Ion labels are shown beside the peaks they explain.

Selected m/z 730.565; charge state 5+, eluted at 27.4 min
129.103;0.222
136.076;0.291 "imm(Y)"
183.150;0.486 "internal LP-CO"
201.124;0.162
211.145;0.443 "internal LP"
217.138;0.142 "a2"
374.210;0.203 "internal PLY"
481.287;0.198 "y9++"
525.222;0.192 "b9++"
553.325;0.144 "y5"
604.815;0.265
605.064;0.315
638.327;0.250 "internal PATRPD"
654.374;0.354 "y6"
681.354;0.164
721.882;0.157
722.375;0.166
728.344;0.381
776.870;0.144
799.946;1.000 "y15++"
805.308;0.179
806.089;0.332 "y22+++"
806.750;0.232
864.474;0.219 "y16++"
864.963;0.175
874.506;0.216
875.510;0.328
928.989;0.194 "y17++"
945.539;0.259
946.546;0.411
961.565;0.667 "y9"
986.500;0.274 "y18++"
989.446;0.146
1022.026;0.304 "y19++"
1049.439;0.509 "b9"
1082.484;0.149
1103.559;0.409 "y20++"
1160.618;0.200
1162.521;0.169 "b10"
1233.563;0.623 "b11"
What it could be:
* MLPHPEDNDLAPLYADEEPATRPDPPITAVHAR, probability 90%
Calculated monoisotopic mass: 3647.7678 Da | Share of listed intensity explained: 63% | Bonds covered: 12 of 32 | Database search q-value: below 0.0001 | Protein match: YcaO domain-containing protein (DVU_1223, Q72CR0) | Protein positions: 1-33 | Measured neutral mass: 3647.789 Da | Order not fixed by the main ion series: M1-D9, P12-L13, P19-D24, P25-I27, A29-R33

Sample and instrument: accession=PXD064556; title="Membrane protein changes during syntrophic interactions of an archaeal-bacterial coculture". Species listed for the study: Nitratidesulfovibrio vulgaris str. Hildenborough and Methanococcus maripaludis S2. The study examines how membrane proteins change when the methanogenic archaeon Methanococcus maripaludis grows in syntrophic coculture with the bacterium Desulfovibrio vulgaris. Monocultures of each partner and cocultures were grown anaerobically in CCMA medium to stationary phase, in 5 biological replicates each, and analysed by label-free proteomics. The sample: material: whole cells; medium: CCMA medium, anaerobic, 37 °C; time: stationary phase. Enzymatic digestion was performed using trypsin. Spectra from Orbitrap Exploris 480, fragmentation method HCD.